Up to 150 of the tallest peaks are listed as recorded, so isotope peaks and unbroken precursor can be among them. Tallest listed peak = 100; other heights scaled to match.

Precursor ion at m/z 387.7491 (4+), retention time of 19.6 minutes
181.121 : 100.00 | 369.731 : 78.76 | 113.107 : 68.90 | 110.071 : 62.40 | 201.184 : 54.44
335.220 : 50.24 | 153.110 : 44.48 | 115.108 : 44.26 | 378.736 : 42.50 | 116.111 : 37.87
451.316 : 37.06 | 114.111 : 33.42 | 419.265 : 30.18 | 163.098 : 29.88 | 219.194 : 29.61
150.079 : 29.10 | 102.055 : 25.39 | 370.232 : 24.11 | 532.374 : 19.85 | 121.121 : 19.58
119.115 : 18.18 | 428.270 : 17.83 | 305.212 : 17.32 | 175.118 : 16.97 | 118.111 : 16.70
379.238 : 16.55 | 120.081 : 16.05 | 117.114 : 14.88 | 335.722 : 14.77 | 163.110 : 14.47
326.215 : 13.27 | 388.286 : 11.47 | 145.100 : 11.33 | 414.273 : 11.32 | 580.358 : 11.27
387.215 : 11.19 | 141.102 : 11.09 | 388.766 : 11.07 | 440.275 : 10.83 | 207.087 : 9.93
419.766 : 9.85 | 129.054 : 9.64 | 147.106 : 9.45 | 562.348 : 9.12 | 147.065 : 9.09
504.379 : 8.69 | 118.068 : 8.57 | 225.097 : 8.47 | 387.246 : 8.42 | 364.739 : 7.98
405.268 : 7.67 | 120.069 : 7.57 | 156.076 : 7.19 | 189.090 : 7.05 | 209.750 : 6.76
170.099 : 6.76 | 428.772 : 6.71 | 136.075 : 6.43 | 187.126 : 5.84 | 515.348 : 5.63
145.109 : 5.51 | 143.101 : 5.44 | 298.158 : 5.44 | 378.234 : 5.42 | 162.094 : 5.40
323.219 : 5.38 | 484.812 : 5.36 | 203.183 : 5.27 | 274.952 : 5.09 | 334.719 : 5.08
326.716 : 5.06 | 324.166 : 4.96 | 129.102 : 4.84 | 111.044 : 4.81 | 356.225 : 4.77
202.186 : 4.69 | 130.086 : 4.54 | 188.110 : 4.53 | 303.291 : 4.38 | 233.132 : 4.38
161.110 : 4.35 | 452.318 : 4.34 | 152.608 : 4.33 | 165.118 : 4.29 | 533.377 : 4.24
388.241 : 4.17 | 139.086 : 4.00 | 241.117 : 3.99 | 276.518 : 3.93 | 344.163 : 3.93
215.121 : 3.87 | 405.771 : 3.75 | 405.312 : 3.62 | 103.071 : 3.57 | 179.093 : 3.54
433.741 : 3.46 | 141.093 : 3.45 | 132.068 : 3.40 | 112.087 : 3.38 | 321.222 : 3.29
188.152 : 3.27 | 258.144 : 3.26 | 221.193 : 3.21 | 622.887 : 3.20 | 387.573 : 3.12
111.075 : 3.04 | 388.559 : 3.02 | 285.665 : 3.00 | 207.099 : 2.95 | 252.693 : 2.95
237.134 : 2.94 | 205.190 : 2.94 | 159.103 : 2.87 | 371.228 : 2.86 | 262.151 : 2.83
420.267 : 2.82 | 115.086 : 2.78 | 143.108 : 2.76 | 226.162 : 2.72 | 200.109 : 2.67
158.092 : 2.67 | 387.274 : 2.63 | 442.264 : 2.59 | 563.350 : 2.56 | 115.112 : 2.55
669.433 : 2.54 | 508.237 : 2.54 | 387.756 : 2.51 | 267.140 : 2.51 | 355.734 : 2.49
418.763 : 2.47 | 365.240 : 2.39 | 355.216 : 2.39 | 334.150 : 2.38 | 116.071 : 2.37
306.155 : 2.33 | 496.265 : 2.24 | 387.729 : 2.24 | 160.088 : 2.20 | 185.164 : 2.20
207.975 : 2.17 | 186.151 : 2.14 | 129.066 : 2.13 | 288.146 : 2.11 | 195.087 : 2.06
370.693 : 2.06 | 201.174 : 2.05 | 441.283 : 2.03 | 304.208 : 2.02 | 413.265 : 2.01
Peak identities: {"451.316": "y1", "226.162": "y1 2+", "580.358": "y2", "440.275": "y5 2+", "532.374": "b2", "669.433": "b3", "335.220": "b3 2+", "378.736": "b4 2+", "428.270": "b5 2+", "484.812": "b6 2+", "562.348": "y2-H2O", "515.348": "b2-NH3", "326.215": "b3-H2O 2+", "369.731": "b4-H2O 2+", "419.265": "b5-H2O 2+", "405.312": "a1", "504.379": "a2", "306.155": "internal-VHS-H2O", "324.166": "internal-VHS", "102.055": "imm. E", "110.071": "imm. H", "305.212": "whole tag", "113.107": "reporter ion", "114.111": "reporter ion", "115.108": "reporter ion", "115.112": "reporter ion", "116.111": "reporter ion", "117.114": "reporter ion", "118.111": "reporter ion", "119.115": "reporter ion", "121.121": "reporter ion", "111.075": "imm. H isotope", "326.716": "b3-H2O 2+ isotope", "335.722": "b3 2+ isotope", "370.232": "b4-H2O 2+ isotope", "379.238": "b4 2+ isotope", "419.766": "b5-H2O 2+ isotope", "420.267": "b5-H2O 2+ 2nd isotope", "428.772": "b5 2+ isotope", "452.318": "y1 isotope", "533.377": "b2 isotope", "563.350": "y2-H2O isotope"}
Leading candidate: K(+304.21)VHSVIEK(+304.21)
ID confidence: 0.35
Other possibilities: (+304.21)-KVHSVIEK(+304.21) - 0.30; other - 0.35
Observed mass: 1546.967 Da

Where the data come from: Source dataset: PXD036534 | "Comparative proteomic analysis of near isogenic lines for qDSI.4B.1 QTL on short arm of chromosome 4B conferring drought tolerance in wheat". organism=Triticum aestivum. Recorded for this sample: strain: near-isogenic line pair qDSI.4B.1-8; material: flag leaf; time: 7 days after anthesis; fraction: 8. Proteins were proteolysed with trypsin. MS/MS acquired on Q Exactive HF.